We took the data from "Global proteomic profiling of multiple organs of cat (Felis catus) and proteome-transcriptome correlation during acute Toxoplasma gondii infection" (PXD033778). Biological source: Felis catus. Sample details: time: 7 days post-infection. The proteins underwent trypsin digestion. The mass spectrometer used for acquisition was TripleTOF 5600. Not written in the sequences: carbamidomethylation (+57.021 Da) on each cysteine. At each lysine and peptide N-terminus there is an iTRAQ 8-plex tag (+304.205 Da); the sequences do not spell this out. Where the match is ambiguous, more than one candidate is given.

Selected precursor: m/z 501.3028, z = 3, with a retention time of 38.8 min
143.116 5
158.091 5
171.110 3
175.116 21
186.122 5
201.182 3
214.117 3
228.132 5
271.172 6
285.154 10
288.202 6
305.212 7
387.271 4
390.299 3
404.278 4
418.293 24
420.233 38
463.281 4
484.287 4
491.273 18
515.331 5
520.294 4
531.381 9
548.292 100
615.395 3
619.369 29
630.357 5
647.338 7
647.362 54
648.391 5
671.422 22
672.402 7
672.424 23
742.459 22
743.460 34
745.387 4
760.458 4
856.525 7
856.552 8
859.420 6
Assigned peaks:
- 175.116: y1+ +R
- 288.202: y2+ +L
- 387.271: y3+ +V
- 671.422: y6+ +GLN
- 742.459: y7+ +A
- 420.233: b1+ +D
- 491.273: b2+ +A
- 548.292: b3+ +G
- 647.362: b4+ +V
- 760.458: b5+ +I
- 158.091: y1-NH3+
- 271.172: y2-NH3+
- 484.287: y4-NH3+
- 463.281: a2+
- 520.294: a3+
- 619.369: a4+
- 143.116: int(GL-CO)
- 171.110: int(GL)
- 186.122: int(NV-CO)
- 214.117: int(NV)
- 228.132: int(LN)
- 285.154: int(GLN)
- 305.212: cleaved tag
Possible sequences:
  DAGVIAGLNVLR (confidence 0.99)
Elemental formula: C59[13C]7H116N19[15N]O19
Calculated mass: 1500.8931 Da
Precursor error: -4.3 ppm
Matched intensity: 70%
Backbone bonds with an ion: 9 of 11
Precursor neutral mass: 1500.887 Da
Residues the ladder does not order: G7-N9